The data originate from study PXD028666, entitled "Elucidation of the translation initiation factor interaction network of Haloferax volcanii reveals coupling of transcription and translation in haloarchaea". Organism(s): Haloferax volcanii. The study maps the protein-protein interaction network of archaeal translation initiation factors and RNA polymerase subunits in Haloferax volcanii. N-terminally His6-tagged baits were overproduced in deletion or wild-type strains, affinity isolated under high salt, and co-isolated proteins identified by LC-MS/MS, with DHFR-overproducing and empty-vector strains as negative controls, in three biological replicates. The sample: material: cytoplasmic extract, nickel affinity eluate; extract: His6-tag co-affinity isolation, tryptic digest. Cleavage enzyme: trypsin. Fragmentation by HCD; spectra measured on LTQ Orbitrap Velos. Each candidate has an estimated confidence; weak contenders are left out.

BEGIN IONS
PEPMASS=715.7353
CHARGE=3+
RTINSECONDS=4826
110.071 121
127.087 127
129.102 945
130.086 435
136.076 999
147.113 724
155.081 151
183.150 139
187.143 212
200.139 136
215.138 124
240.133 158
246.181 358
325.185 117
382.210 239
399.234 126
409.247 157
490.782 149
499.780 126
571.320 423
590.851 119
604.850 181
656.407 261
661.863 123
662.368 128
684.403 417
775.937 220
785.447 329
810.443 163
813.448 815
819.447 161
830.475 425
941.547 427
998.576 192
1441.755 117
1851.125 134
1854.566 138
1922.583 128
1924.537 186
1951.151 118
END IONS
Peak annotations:
mz,ion
147.113,y1 +K
246.181,y2 +V
409.247,y3 +Y
399.234,b3 +RLE
571.320,b5 +AT
684.403,b6 +L
813.448,b7 +E
941.547,b8 +K
998.576,b9 +G
499.780,b9(2+)
604.850,b11(2+) +PL
661.863,b12(2+) +N
775.937,b14(2+) +ID
819.447,b15(2+) +S
129.102,y1-H2O
130.086,y1-NH3
127.087,b2-NH3(2+)
382.210,b3-NH3
490.782,b9-H2O(2+)
810.443,b15-H2O(2+)
656.407,a6
785.447,a7
155.081,internal GP
187.143,internal TL-CO
215.138,internal TL
325.185,internal PLN
136.076,immonium Y
662.368,b12(2+) M+1
Peptide: RLEATLEKGPLNIDSVYVK
Est. probability: 0.99
Error: -0.0 ppm | Intensity explained: 82% | Bonds covered: 13 of 18 | Precursor neutral mass: 2144.184 Da | Order not shown by the fragments: R1-E3, A4-T5, P10-L11, I13-D14